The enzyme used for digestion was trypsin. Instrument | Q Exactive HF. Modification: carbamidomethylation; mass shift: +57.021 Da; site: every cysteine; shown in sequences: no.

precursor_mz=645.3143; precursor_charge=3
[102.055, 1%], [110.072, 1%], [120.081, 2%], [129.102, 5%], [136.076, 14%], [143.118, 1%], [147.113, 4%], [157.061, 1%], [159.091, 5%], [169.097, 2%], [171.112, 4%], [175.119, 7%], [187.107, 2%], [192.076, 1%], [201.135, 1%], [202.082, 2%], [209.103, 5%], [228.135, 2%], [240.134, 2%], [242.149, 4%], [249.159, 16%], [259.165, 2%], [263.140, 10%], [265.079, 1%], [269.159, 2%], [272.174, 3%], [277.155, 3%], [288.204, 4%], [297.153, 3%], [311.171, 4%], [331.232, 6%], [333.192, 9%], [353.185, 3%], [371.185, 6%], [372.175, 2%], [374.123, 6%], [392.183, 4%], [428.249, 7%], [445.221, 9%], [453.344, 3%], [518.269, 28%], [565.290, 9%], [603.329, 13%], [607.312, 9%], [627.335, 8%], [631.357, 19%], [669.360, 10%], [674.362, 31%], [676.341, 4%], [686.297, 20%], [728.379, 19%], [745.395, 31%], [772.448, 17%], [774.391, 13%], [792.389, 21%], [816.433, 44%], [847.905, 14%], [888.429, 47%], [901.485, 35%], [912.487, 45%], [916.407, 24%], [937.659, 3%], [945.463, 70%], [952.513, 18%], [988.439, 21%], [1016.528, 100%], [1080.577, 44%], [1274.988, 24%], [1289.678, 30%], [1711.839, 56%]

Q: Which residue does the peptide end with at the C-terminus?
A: The residue is lysine (K).

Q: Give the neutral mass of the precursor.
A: 1932.921 Da [(m/z − 1.00728) × 3].

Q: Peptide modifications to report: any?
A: No.

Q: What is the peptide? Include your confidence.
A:
#1 IGGTVLSNSCGPCIGQWK (confidence 99%)

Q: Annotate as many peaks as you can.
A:
y1	147.113
y2	333.192
y4	518.269
y5	631.357
y7	888.429
y8	945.463
b2	171.112
b3	228.135
b5	428.249
y1-H2O	129.102
b4-H2O	311.171
a2	143.118
imm(W)	159.091

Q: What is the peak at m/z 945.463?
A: m/z 945.463 is identified as y8, representing the last 8 residues (GPCIGQWK), charge 1+.

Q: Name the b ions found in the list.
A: b2, b3 and b5.

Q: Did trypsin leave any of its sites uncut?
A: None were missed.

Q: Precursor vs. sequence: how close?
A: Since the calculated m/z is 645.3135, the error works out to +1.3 ppm.